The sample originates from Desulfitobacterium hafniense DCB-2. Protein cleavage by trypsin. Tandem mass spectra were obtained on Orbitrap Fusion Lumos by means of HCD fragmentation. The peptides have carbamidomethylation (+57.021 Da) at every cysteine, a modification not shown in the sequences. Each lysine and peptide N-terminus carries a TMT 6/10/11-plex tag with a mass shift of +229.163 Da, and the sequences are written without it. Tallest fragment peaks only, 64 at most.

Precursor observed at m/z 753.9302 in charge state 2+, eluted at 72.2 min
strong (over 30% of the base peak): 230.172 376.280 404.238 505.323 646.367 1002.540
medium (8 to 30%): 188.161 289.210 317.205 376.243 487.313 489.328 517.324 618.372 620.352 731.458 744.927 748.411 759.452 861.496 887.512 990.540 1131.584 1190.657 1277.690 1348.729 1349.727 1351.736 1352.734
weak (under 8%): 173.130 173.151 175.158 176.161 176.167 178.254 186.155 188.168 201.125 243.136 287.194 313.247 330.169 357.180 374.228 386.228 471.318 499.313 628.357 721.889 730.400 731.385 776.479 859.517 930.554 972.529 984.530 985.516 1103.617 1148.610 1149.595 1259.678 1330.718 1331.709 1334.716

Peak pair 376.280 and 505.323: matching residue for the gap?
Gap: 129.043 | Match: glutamate (E) | Residue mass: 129.043

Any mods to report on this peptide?
No reportable modification.

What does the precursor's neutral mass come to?
Subtract 1.00728 from the m/z and multiply the result by 2: 1505.846 Da.

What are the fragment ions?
[(376.28, "y1+ +K"), (505.32, "y2+ +E"), (620.35, "y3+ +D"), (748.41, "y4+ +Q"), (861.50, "y5+ +L"), (990.54, "y6+ +E"), (1103.62, "y7+ +L"), (1190.66, "y8+ +S"), (317.21, "b1+ +S"), (404.24, "b2+ +S"), (517.32, "b3+ +L"), (646.37, "b4+ +E"), (759.45, "b5+ +L"), (887.51, "b6+ +Q"), (1002.54, "b7+ +D"), (1131.58, "b8+ +E"), (487.31, "y2-H2O+"), (730.40, "y4-H2O+"), (731.39, "y4-NH3+"), (972.53, "y6-H2O+"), (386.23, "b2-H2O+"), (499.31, "b3-H2O+"), (628.36, "b4-H2O+"), (984.53, "b7-H2O+"), (985.52, "b7-NH3+"), (289.21, "a1+"), (376.24, "a2+"), (489.33, "a3+"), (618.37, "a4+"), (731.46, "a5+"), (859.52, "a6+"), (744.93, "parent-H2O++"), (173.13, "int(SL-CO)"), (201.13, "int(SL)"), (243.14, "int(LE)"), (330.17, "int(SLE)"), (357.18, "int(LQD)"), (230.17, "tag ion")]

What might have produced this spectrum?
SSLELQDEK
Estimated probability: 0.99

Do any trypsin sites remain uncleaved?
No missed sites.

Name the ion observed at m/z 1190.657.
It is y8+ at m/z 1190.657: the last 8 residues (SLELQDEK), charge 1+.

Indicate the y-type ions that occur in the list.
y1, y2, y3, y4, y5, y6, y7 and y8.

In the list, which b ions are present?
b1, b2, b3, b4, b5, b6, b7 and b8.